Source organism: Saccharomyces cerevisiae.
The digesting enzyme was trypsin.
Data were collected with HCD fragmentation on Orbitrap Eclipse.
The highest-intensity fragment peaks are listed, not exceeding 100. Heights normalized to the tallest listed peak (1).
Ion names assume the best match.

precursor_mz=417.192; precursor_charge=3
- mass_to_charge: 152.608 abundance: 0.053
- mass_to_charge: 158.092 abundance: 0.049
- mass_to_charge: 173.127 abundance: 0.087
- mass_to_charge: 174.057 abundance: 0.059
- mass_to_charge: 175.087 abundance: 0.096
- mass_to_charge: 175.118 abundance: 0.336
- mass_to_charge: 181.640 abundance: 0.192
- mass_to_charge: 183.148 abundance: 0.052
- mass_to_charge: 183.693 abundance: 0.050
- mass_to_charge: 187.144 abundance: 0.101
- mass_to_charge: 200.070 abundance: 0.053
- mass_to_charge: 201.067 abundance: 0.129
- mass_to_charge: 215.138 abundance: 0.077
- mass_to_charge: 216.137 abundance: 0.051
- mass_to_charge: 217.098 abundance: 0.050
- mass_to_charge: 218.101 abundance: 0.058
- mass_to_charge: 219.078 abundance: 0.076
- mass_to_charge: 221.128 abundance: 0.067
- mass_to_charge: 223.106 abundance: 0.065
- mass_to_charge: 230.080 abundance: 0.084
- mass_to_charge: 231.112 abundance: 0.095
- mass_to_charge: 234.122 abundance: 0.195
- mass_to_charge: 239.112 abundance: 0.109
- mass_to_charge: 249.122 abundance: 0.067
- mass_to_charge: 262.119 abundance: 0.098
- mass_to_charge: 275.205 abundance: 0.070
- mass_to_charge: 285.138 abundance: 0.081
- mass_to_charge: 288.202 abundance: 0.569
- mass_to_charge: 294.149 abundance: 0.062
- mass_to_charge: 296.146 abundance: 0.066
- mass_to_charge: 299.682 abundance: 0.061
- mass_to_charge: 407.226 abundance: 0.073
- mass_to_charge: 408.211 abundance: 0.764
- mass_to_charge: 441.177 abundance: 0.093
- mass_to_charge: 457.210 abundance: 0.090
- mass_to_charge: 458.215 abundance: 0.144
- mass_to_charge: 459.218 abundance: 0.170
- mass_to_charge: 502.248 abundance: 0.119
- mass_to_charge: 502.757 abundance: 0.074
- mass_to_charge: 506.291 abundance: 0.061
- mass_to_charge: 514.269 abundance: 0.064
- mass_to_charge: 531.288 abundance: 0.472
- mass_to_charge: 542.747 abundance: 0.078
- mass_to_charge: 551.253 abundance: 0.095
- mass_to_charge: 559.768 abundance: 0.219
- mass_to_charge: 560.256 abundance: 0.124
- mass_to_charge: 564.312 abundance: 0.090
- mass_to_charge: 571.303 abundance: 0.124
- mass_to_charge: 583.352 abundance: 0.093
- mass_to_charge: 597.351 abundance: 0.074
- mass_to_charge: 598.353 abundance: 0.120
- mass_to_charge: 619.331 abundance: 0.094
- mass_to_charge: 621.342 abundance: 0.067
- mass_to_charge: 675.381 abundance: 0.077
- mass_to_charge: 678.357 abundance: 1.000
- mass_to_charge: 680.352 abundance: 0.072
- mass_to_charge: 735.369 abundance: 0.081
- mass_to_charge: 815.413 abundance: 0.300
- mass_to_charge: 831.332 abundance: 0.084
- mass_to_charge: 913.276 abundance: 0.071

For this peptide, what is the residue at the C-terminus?
Arginine, R.

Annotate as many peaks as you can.
mz,ion
175.118,y1 +R
288.202,y2 +I
531.288,y4 +NE
678.357,y5 +F
815.413,y6 +H
408.211,y6++
502.248,y8++ +ST
559.768,y9++ +D
158.092,y1-NH3
551.253,y9-NH3++
219.078,a2
234.122,internal-FN-CO
239.112,internal-TH
262.119,internal-FN

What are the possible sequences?
MDSTHFNEIR
Probability: 99%
Other contenders: none in contention

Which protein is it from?
V-type proton ATPase subunit H (VMA13, P41807), residues 8 to 17.